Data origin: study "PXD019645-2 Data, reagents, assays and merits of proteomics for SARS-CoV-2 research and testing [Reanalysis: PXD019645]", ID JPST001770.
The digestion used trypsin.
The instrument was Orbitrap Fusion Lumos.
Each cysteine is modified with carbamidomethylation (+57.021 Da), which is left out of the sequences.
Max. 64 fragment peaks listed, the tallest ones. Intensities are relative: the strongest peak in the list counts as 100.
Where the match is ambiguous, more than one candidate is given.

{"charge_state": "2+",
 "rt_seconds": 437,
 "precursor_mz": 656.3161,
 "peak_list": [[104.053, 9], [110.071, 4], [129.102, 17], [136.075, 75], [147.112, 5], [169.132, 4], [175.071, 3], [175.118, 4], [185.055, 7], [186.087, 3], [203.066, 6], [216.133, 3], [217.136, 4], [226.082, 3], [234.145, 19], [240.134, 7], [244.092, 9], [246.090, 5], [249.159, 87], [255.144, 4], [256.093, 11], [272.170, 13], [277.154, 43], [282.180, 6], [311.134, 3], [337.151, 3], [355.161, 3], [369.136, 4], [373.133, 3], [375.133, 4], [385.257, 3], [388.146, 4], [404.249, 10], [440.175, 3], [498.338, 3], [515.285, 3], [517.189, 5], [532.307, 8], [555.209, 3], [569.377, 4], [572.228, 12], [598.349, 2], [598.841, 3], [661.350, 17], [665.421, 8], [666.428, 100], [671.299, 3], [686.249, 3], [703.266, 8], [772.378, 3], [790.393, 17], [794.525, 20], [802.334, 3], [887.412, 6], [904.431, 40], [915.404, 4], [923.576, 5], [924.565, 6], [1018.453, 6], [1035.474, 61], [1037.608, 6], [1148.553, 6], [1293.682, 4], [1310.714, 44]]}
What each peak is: y1 +K = 147.112, y2 +S = 234.145, y4 +AV = 404.249, y5 +Q = 532.307, y6 +E = 661.350, y7 +E = 790.393, y8 +N = 904.431, y9 +M = 1035.474, y10 +L = 1148.553, b2 +YL = 277.154, y1-H2O = 129.102, y2-H2O = 216.133, y5-NH3 = 515.285, y7-H2O = 772.378, y8-NH3 = 887.412, y9-NH3 = 1018.453, a2 = 249.159, internal NE-H2O = 226.082, internal NE = 244.092, internal MN = 246.090, internal NEE = 373.133, internal MNE = 375.133, M immonium = 104.053, Y immonium = 136.075
Suggested sequence: YLMNEEQAVSK
Posterior probability: 99%
Modified residues: none; Molecular formula: C56H90N14O20S; Theoretical neutral mass: 1310.6177 Da; Mass error: -0.0 ppm; Explained intensity: 57%; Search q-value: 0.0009; Order not fixed by the main ion series: A8-V9